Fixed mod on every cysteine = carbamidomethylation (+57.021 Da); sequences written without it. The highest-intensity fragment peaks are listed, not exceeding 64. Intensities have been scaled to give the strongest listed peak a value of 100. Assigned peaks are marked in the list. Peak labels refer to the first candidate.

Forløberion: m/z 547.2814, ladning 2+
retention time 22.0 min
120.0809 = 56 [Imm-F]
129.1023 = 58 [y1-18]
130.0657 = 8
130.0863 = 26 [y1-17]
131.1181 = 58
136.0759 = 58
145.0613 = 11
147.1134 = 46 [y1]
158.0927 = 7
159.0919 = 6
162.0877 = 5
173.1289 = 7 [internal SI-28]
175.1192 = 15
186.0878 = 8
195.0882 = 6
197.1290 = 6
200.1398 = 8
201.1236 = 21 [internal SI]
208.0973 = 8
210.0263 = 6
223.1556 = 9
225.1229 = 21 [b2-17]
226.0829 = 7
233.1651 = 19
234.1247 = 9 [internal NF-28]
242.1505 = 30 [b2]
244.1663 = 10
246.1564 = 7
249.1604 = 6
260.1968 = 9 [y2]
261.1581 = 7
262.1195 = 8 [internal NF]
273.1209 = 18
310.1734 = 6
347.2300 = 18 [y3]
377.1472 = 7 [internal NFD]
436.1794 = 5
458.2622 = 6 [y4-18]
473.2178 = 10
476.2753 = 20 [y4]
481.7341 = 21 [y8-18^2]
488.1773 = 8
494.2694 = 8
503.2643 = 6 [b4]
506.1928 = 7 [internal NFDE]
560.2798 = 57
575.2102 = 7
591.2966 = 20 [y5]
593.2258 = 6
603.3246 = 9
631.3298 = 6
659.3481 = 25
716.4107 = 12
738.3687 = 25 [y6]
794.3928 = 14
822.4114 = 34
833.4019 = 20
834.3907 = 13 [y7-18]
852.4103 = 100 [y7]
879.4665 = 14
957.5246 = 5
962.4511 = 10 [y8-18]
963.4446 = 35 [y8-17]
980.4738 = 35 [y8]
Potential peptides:
- IQNFDESIK (confidence 99%)
Mass error: +2.8 ppm
Share of listed intensity explained: 53%
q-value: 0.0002
Observed mass: 1092.548 Da

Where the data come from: Recorded for this sample: organism: Plasmodium falciparum; strain: NF54; extract: streptavidin pull-down of biotinylated proteins; method: nanoLC-MS/MS Orbitrap Exploris 480 DDA positive mode. Protein digestion was performed with trypsin. The technique used to fragment the peptides was HCD.